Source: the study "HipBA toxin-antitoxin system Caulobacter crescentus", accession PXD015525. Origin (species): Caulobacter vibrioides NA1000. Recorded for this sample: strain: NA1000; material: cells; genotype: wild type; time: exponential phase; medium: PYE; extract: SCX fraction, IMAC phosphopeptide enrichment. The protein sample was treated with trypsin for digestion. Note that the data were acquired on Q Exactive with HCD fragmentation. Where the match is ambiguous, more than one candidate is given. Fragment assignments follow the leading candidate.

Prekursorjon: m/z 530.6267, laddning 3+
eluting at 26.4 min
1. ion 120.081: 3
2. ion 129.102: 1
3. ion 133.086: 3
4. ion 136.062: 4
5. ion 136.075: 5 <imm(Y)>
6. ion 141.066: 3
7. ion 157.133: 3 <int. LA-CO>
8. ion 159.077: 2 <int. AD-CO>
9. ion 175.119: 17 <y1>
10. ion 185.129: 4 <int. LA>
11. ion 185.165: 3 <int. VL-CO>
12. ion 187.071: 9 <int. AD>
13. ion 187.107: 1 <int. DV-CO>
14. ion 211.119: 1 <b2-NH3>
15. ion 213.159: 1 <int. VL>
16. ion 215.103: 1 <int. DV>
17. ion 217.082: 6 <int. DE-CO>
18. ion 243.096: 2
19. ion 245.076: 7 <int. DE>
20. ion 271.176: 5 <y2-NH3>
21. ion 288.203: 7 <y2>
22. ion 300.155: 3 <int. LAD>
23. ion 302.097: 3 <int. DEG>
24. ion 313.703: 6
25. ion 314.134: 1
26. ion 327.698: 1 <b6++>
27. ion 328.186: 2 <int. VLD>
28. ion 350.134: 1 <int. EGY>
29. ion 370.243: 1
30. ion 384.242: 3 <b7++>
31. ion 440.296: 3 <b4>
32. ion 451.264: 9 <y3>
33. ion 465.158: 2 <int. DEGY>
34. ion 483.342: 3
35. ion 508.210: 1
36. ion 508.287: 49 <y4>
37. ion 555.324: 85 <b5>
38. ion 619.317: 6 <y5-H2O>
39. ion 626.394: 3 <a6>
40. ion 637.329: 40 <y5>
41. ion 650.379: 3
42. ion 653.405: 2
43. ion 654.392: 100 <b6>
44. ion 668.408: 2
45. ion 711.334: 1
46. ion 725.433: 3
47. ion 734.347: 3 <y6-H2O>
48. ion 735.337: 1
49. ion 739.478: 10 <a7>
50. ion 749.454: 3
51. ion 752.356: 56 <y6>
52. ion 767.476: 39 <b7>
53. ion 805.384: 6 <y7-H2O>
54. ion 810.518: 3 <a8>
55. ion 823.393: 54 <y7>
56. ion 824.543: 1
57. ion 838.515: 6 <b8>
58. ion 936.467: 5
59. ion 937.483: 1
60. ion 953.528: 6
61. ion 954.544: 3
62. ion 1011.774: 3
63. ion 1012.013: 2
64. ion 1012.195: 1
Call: ARVLDVLADEGYIR - near certain, 99%
Molecular formula: C70H116N20O22; Bond coverage: 10 of 13; Protein match: Small ribosomal subunit protein uS8 (rpsH, B8H4E8); Organism: Caulobacter vibrioides; Neutral mass: 1588.858 Da; Residues whose order the peaks leave open: A1-L4